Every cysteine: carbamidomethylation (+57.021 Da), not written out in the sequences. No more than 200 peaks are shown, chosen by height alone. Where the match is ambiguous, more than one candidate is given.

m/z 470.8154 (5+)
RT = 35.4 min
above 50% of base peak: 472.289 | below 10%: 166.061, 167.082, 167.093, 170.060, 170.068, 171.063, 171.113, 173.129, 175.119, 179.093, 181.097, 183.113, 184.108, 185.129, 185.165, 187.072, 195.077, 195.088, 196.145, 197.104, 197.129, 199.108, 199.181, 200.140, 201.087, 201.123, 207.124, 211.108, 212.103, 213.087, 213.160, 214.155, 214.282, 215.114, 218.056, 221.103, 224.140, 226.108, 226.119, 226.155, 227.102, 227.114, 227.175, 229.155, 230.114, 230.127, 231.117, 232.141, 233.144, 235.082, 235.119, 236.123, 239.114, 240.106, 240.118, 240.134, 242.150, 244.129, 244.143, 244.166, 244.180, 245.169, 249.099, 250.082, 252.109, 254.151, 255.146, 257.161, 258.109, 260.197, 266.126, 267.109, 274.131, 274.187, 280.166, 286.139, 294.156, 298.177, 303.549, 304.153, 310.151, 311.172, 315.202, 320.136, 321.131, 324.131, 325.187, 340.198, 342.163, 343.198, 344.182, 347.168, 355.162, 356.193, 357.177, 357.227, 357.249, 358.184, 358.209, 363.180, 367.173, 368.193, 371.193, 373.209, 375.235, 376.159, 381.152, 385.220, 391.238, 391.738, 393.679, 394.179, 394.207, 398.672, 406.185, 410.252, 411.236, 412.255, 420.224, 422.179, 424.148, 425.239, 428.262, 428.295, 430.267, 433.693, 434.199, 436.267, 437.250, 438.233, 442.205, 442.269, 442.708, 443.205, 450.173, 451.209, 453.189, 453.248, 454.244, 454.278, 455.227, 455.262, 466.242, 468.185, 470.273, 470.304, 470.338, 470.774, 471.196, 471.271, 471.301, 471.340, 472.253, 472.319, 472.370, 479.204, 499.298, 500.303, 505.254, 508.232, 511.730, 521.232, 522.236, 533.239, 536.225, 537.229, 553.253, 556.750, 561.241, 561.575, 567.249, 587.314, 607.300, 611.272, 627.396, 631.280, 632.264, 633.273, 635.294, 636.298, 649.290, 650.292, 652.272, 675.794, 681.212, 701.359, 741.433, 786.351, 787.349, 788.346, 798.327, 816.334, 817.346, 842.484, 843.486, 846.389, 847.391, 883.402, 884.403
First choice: WATHGVPNHENSHPHQSSN[Deamidated]GR
P(correct): 90%
PTMs: deamidation on N19 | Formula: C98H140N36O33 | Calculated monoisotopic mass: 2349.0384 Da | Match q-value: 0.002 | Taxon: Staphylococcus aureus | Precursor neutral mass: 2349.041 Da | Stretches of unproven order: W1-G5, V6-H9, N11-H13
What each peak is:
* 175.119 = y1
* 232.141 = y2
* 347.168 = y3
* 434.199 = y4
* 521.232 = y5
* 649.290 = y6
* 786.351 = y7
* 393.679 = y7++
* 883.402 = y8
* 442.205 = y8++
* 611.272 = y11++
* 675.794 = y12++
* 553.253 = b5
* 215.114 = y2-NH3
* 631.280 = y6-H2O
* 632.264 = y6-NH3
* 433.693 = y8-NH3++
* 846.389 = b8-NH3
* 556.750 = b10-NH3++
* 230.127 = a2
* 254.151 = int. GVP
* 294.156 = int. HGV
* 310.151 = int. ATH
* 311.172 = int. VPN
* 363.180 = int. PHQ
* 367.173 = int. ATHG
* 368.193 = int. GVPN
* 381.152 = int. NHE
* 468.185 = int. HENS
* 652.272 = int. PHQSSN[Deamidated]
* 233.144 = y2 13C
* 394.179 = y7++ 13C
* 442.708 = y8++ 13C
* 522.236 = y5 13C
* 633.273 = y6-NH3 13C
* 650.292 = y6 13C
* 787.349 = y7 13C
* 788.346 = y7 13C2
* 847.391 = b8-NH3 13C
* 884.403 = y8 13C

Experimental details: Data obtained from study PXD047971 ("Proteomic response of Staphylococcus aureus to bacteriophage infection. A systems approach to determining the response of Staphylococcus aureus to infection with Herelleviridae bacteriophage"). The analysed material came from Staphylococcus aureus. Cells were lysed with lysostaphin and deoxycholate, reduced with TCEP, alkylated with chloroacetamide, precipitated with chloroform-methanol, digested with trypsin and desalted on C18. Analysis was by nanoLC reversed-phase C18 on a Q Exactive HF-X with nano-ESI. Experimental condition: strain: SA191REV (sequence type 239); material: cells; medium: LB. Proteins were cut into peptides with trypsin.